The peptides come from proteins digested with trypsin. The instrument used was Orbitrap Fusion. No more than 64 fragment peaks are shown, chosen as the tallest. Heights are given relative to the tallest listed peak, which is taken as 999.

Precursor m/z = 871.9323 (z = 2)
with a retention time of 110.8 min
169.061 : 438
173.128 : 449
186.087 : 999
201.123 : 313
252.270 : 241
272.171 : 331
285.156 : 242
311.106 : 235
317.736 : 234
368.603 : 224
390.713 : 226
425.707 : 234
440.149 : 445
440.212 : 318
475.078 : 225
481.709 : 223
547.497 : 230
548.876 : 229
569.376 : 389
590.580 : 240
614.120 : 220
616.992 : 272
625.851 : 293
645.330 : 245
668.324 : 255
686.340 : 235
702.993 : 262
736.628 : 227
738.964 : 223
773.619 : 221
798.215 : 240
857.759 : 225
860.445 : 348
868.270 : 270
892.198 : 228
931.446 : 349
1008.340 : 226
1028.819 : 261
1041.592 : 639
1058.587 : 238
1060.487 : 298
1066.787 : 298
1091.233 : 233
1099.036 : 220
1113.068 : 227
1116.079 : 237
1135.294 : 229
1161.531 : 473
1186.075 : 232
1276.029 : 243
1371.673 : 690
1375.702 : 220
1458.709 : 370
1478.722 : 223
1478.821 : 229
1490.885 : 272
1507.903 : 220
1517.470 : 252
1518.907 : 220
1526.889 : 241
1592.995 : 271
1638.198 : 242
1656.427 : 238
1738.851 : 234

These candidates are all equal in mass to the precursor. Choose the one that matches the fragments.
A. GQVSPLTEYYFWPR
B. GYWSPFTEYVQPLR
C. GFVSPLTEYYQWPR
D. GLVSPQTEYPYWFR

Answer: A
How many b and y ions does each candidate match? 9 for A, 0 for B, 1 for C and 3 for D.

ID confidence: secure
Matched peaks: y2+ = 272.171, y6+ = 931.446, y7+ = 1060.487, y8+ = 1161.531, y10+ = 1371.673, y10++ = 686.340, y11+ = 1458.709, b2+ = 186.087, b3+ = 285.156, b2-NH3+ = 169.061